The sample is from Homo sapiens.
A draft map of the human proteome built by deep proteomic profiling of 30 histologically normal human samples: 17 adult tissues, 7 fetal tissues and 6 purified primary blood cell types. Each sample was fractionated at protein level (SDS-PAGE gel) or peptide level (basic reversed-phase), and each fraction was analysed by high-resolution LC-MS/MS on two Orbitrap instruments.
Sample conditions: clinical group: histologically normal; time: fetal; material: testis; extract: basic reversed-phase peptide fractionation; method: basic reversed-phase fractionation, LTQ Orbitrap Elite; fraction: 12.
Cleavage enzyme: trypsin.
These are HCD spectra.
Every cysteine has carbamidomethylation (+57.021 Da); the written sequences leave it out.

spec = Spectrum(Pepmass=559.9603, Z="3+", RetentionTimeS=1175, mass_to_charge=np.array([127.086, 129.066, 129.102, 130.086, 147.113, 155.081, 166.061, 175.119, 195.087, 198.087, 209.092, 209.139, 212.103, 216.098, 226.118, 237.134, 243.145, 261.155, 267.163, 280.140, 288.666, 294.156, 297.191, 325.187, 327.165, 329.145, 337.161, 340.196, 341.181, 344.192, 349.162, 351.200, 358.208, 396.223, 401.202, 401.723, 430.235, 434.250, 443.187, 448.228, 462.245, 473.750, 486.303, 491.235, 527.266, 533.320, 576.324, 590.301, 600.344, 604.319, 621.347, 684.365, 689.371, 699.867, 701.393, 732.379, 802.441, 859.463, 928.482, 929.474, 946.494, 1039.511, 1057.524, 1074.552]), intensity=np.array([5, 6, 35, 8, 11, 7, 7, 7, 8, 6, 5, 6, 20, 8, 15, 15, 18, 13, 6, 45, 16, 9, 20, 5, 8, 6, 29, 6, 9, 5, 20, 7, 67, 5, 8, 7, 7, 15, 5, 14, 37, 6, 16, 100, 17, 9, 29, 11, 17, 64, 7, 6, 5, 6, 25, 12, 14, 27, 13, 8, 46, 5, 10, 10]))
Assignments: {"491.235": "b(5)", "358.208": "y(3)", "604.319": "b(6)", "946.494": "y(9)", "280.140": "b(2)", "129.102": "y(1)-H2O", "576.324": "a(6)", "337.161": "b(3)", "859.463": "y(8)", "701.393": "y(6)", "212.103": "PN internal", "349.162": "HGPG internal", "243.145": "y(2)-H2O", "600.344": "y(5)", "486.303": "y(4)", "802.441": "y(7)", "928.482": "y(9)-H2O", "261.155": "y(2)", "732.379": "b(7)", "147.113": "y(1)", "1074.552": "y(10)", "1057.524": "y(10)-NH3", "341.181": "y(3)-NH3", "929.474": "y(9)-NH3", "216.098": "QS internal", "130.086": "y(1)-NH3", "401.202": "b(8)-H2O++", "195.087": "HG internal", "155.081": "GP internal", "430.235": "y(8)++", "351.200": "y(6)++", "401.723": "y(7)++", "473.750": "y(9)++", "340.196": "y(3)-H2O", "198.087": "QS-H2O internal", "684.365": "y(6)-NH3", "699.867": "y(14)++", "127.086": "GP-CO internal", "325.187": "GPGI internal", "344.192": "TNK internal", "396.223": "PGIQ internal"}
Proposed peptide: (carb)-VHGPGIQSGTTNKPNK - 99%
Modifications: carbamylation on the N-terminus; Monoisotopic mass: 1676.8594 Da; Explained intensity: 75%; Bond coverage: 13 of 15; Protein: Filamin-A (FLNA, P21333); Location: 1360-1375; Precursor neutral mass: 1676.859 Da